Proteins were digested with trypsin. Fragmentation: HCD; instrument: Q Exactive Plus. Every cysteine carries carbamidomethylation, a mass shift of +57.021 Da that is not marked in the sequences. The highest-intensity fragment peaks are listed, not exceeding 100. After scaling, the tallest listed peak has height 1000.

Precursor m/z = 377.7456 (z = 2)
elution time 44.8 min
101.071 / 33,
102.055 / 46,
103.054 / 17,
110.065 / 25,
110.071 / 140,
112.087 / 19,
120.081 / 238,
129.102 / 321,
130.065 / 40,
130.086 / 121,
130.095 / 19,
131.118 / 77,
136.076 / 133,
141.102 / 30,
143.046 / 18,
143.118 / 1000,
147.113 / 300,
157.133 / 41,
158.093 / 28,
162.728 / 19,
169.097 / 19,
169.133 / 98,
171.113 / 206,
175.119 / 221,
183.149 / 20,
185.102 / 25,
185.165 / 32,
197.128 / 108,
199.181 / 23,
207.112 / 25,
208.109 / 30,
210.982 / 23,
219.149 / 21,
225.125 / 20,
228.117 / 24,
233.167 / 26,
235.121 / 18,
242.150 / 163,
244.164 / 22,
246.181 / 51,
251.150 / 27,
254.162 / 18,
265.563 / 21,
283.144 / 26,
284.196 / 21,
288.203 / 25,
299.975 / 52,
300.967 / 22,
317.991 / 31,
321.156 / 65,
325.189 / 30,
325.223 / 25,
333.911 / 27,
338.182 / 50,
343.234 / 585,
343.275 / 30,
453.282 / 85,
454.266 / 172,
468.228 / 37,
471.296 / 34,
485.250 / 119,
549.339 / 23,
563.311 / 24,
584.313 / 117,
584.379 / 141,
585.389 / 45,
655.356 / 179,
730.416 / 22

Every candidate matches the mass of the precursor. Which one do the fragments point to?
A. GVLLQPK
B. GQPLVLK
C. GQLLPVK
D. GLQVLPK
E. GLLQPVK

E
Ion types: b and y; matched: 2 for A, 2 for B, 3 for C, 4 for D and 7 for E.

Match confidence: almost certain
Fragment assignments:
mz,ion
143.118,a2
343.234,y3
129.102,y1-H2O
147.113,y1
171.113,b2
454.266,y4-NH3
242.150,LQ internal
584.379,y5
130.086,y1-NH3
197.128,PV internal
169.133,PV-CO internal
453.282,y4-H2O
246.181,y2
471.296,y4
101.071,imm(Q)
325.189,QPV internal
325.223,y3-H2O
284.196,b3